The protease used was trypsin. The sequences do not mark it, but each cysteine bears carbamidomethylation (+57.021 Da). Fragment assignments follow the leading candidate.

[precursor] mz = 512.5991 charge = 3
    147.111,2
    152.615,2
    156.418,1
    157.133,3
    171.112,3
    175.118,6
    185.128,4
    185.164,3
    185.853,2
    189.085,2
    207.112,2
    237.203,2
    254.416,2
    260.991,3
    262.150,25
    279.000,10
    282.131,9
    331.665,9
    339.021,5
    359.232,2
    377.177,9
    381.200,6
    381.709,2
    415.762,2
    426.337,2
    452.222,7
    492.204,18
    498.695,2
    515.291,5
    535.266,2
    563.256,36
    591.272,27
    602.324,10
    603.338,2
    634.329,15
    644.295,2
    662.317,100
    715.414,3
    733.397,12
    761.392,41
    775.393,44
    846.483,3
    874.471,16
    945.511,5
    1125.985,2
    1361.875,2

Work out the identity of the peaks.
175.118	y1
262.150	y2
377.177	y3
492.204	y4
591.272	y5
775.393	y7
563.256	b4
282.131	b4^2
662.317	b5
331.665	b5^2
761.392	b6
381.200	b6^2
874.471	b7
945.511	b8
644.295	y6-H2O
634.329	a5
733.397	a6
846.483	a7
157.133	internal-IA-CO
171.112	internal-AV
185.128	internal-IA

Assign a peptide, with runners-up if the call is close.
RDYQVVIAVDDSR
ID confidence: high
Other contenders: -

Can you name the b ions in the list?
b4, b5, b6, b7 and b8.